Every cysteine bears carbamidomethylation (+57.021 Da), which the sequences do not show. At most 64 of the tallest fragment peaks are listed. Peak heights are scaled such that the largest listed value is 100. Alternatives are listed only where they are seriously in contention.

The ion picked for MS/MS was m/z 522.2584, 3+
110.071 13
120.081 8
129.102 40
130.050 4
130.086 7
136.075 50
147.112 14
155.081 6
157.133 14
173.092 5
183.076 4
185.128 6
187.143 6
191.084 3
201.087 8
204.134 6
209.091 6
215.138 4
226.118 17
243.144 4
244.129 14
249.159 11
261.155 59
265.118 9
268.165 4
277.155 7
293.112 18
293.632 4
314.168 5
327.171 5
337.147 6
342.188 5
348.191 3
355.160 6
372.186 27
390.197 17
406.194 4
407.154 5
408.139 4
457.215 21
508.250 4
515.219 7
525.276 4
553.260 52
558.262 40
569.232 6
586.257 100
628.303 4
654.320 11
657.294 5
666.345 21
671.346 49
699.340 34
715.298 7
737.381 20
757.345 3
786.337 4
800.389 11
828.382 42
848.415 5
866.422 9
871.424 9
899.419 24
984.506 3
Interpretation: ANRDEIEALYENK - 0.99
PTMs: none
Chemical formula: C66H105N19O25
Calculated mass: 1563.7529 Da
Precursor error: +0.3 ppm
Share of listed intensity explained: 85%
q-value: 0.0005
Observed mass: 1563.753 Da
Residues the ladder does not order: A1-R3
Assigned peaks: b_5 586.257, y_2 261.155, y_4 553.260, Imm-Y 136.075, a_6 671.346, b_7 828.382, a_5 558.262, y_1-H2O 129.102, b_6 699.340, y_3-H2O 372.186, b_8 899.419, y_5 666.345, b_4 457.215, y_6 737.381, int. YE 293.112, y_3 390.197, int. AL-CO 157.133, y_2-NH3 244.129, y_1 147.112, a_7 800.389, int. LY-CO 249.159, a_8 871.424, int. YE-CO 265.118, y_7 866.422, int. EA 201.087, int. LY 277.155, y_1-NH3 130.086, int. NRDE 515.219, int. AL 185.128, b_5-NH3 569.232, y_7-H2O 848.415, int. IEA 314.168, b_3 342.188, int. YEN 407.154, int. EA-CO 173.092, int. LYE 406.194, b_5++ 293.632, int. EA-H2O 183.076, y_2-H2O 243.144, int. ALY 348.191

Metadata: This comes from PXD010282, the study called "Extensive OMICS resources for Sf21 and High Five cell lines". Species listed for the study: Spodoptera frugiperda and Trichoplusia ni. Conditions of this sample: strain: Sf21; material: cells; extract: tryptic peptides, high pH reversed-phase prefractionated; method: MaxQuant Andromeda peak list, HCD FTMS. Proteolytic enzyme: trypsin. Fragments with a clear isotope pattern were recalculated as singly charged ions.